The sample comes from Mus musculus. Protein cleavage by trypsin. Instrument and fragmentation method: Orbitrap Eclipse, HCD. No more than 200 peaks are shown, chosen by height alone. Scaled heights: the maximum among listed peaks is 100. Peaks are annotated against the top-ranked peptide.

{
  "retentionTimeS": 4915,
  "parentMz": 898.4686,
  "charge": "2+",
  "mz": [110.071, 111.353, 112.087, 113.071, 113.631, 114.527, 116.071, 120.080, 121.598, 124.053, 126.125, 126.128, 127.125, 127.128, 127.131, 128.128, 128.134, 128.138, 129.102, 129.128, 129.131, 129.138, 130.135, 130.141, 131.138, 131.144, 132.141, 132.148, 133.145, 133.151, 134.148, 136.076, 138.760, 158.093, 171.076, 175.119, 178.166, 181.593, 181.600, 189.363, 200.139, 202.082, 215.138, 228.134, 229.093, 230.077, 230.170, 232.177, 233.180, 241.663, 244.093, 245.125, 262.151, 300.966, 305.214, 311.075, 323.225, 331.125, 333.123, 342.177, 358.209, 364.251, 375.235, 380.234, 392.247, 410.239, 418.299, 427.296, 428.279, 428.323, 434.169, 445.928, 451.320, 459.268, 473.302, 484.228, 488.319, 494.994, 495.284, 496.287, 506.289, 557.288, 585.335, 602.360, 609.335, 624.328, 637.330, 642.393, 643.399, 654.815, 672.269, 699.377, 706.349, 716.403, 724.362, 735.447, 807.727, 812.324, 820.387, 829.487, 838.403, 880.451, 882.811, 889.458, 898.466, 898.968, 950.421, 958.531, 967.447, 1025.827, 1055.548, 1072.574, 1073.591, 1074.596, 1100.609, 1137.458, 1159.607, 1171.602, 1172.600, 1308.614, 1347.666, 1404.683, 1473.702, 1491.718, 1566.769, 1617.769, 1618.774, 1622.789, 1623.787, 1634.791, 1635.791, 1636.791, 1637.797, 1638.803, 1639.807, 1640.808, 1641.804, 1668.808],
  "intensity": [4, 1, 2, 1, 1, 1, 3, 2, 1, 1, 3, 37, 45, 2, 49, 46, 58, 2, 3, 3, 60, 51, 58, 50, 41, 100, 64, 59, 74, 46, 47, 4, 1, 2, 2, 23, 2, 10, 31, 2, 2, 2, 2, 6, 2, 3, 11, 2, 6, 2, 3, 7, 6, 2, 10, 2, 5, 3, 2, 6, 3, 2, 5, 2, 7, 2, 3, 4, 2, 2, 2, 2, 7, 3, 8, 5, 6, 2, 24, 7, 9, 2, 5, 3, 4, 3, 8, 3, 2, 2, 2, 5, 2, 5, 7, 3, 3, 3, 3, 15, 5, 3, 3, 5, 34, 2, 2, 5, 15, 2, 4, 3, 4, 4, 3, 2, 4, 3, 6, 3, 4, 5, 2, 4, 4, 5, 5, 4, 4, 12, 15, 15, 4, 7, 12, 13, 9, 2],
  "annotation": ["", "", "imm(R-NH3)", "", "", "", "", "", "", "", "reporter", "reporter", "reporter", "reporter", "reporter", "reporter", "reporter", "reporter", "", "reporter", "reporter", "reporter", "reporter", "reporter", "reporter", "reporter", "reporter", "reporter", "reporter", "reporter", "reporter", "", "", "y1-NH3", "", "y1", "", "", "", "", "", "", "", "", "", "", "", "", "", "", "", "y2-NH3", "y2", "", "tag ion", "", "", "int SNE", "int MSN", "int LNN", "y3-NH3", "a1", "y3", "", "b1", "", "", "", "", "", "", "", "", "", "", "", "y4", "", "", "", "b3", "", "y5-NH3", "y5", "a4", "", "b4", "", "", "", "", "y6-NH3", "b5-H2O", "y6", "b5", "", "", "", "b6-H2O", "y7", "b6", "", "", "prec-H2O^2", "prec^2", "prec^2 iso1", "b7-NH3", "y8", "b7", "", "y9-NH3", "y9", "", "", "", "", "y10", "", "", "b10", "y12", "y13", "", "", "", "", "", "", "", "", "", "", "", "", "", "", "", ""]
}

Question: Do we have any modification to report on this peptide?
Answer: Yes: a TMTpro tag on the N-terminus.

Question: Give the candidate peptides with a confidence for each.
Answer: [TMTpro]-SGGMSNELNNIISR
Estimated probability: 0.99

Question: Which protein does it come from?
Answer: ATP-citrate synthase (Acly, Q91V92), residues 653 to 666.